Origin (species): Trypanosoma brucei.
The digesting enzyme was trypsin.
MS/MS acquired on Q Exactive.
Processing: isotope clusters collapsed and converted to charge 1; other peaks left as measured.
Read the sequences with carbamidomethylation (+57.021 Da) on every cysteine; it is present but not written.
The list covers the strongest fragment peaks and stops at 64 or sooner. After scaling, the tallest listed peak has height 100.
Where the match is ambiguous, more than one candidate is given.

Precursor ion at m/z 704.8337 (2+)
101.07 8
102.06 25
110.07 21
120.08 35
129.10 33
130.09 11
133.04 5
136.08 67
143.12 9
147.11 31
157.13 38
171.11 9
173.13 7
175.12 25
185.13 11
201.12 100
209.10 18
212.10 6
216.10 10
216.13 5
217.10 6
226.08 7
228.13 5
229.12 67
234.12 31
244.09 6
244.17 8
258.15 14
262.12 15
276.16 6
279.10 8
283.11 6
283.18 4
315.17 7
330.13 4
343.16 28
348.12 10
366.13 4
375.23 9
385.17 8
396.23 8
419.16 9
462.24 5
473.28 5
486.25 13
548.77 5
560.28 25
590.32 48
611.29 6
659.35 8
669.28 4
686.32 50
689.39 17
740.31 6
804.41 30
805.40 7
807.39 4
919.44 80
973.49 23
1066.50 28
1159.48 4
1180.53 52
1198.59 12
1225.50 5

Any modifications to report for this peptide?
No, nothing to report.

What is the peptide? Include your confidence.
VENFDDVSQVEK - 99%

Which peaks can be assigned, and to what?
- immonium Q, 101.07
- immonium E, 102.06
- immonium F, 120.08
- y1-H2O, 129.10
- y1-NH3, 130.09
- y1, 147.11
- a2, 201.12
- int SQ, 216.10
- int EN-H2O, 226.08
- int QV, 228.13
- b2, 229.12
- int NF-CO, 234.12
- int EN, 244.09
- y2-H2O, 258.15
- int NF, 262.12
- y2, 276.16
- a3, 315.17
- int DDV, 330.13
- b3, 343.16
- y3, 375.23
- y4-NH3, 486.25
- y5, 590.32
- y6, 689.39
- y7, 804.41
- y8, 919.44
- y9, 1066.50

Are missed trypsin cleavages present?
None were missed.

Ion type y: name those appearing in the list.
y1, y2, y3, y5, y6, y7, y8 and y9.

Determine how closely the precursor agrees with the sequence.
theoretical_mz=704.8332; error=+0.8 ppm.